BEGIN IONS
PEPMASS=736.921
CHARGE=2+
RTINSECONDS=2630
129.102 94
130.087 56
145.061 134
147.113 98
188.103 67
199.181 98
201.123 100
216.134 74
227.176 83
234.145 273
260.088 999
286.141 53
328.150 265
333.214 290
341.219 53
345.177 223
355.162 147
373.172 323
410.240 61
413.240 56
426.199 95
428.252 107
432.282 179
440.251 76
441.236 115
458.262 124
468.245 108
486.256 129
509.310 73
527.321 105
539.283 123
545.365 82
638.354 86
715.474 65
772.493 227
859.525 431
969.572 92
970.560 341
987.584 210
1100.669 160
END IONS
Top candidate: SGDLLQSGGLLVVSK [confident]
Mods: none; Formula: C64H113N17O22; Intensity explained: 79%
Peak labels: {"b3": 260.088, "y9": 859.525, "y10-NH3": 970.560, "b4": 373.172, "y3": 333.214, "y2": 234.145, "y8": 772.493, "a4": 345.177, "y10": 987.584, "y4": 432.282, "y11": 1100.669, "b4-H2O": 355.162, "b2": 145.061, "b5": 486.256, "a5": 458.262, "b5-H2O": 468.245, "int LL-CO": 199.181, "y1": 147.113, "y1-H2O": 129.102, "y10-H2O": 969.572, "int LL": 227.176, "y5": 545.365, "y2-H2O": 216.134, "y7": 715.474, "y1-NH3": 130.087, "int GDL": 286.141, "int GGLL": 341.219}

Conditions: This sample is of Homo sapiens origin. Fragmentation used: HCD.